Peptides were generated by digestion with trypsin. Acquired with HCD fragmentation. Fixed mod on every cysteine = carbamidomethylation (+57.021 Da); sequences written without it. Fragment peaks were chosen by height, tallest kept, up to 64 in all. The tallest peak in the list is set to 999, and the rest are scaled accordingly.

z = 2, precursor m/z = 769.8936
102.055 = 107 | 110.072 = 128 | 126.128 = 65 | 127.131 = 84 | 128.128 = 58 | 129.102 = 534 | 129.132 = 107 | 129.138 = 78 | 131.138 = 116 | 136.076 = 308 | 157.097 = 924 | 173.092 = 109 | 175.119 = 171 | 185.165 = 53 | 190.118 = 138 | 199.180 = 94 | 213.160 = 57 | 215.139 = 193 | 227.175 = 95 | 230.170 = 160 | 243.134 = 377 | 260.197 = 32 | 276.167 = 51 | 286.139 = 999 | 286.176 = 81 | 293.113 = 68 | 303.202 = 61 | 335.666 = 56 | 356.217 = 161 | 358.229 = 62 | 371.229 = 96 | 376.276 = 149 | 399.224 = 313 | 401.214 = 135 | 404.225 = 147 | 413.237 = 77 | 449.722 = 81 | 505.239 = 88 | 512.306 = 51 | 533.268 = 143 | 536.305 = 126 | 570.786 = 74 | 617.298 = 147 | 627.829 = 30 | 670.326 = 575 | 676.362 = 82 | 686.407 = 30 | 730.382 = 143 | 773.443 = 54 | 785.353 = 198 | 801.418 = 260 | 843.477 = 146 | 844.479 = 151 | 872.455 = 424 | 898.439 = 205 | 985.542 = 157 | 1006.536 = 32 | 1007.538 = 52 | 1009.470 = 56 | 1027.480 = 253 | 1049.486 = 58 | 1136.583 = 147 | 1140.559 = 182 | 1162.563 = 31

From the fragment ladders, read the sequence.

For precursor m/z 769.8936 and charge 2+: neutral mass 1537.773 Da.

Series: y; read from: C-terminus; start: water plus a proton (19.018):
y1 175.119: +156.101 = R
y2 276.167: +101.048 = T
y3 404.225: +128.058 = Q
y4 533.268: +129.043 = E
y5 670.326: +137.058 = H
y6 785.353: +115.027 = D
y7 898.439: +113.086 = L/I
y8 1027.480: +129.041 = E
y9 1140.559: +113.079 = L/I
Gap from the last y ion to MH+: 398.22 = unidentified residues

b ladder from the N-terminus, baseline proton = 1.007:
b? 157.097: +156.090 = a gap that could be R, or G + V
b? 286.139: +129.042 = E
b? 399.224: +113.085 = L/I
b? 512.306: +113.082 = L/I

Sequence with mass gaps: <156.090>ELLELDHEQTR. I and L are not distinguished.

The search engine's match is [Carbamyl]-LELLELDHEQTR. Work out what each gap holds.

156.090 Da is [Carbamyl]-L, whose residues add up to 156.090.
Peptide mass: 1537.774 Da (calculated).

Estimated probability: 99%
Interpreted peaks: imm(E) (102.055), imm(H) (110.072), a(1) (129.102), b(1) (157.097), y(1) (175.119), int(LL-CO) (199.180), int(EL-CO) (215.139), int(LL) (227.175), int(EL) (243.134), y(2) (276.167), b(2) (286.139), int(ELL) (356.217), a(3) (371.229), b(3) (399.224), y(3) (404.225), y(7) 2+ (449.722), y(8)-H2O 2+ (505.239), b(4) (512.306), y(4) (533.268), y(9) 2+ (570.786), y(5) (670.326), y(6) (785.353), y(7) (898.439), y(8)-H2O (1009.470), y(8) (1027.480), y(9) (1140.559)